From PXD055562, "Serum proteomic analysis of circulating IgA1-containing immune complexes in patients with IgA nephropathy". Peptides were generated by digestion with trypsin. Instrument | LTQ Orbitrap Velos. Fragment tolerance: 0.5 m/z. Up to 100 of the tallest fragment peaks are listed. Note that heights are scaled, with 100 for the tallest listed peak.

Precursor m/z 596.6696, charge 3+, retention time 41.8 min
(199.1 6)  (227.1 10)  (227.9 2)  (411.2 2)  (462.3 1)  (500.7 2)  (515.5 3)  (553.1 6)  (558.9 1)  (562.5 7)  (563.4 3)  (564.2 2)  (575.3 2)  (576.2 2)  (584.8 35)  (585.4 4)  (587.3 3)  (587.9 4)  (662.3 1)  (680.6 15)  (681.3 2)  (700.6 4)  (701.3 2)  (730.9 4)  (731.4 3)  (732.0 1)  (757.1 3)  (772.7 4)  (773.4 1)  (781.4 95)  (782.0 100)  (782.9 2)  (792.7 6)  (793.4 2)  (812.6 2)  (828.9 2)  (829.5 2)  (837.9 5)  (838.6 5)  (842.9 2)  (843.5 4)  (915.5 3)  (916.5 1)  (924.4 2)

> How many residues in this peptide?
The peptide is 15 residues long.

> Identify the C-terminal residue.
Lysine, written K.

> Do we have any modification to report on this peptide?
No, none.

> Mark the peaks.
y_4	575.3
y_7 +DFS	924.4
y_11²⁺	680.6
y_12²⁺ +T	730.9
y_13²⁺ +T	781.4
y_14²⁺ +I	837.9
b_2 +II	227.1
b_13²⁺	757.1
b_4-H2O	411.2
a_2	199.1

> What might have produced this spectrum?
IITTPPLKDFSLWEK
Certainty: high, 99%
Other possibilities: none found

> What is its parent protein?
Apolipoprotein B-100 (APOB, P04114), residues 3141 to 3155.

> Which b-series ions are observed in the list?
b2 and b13.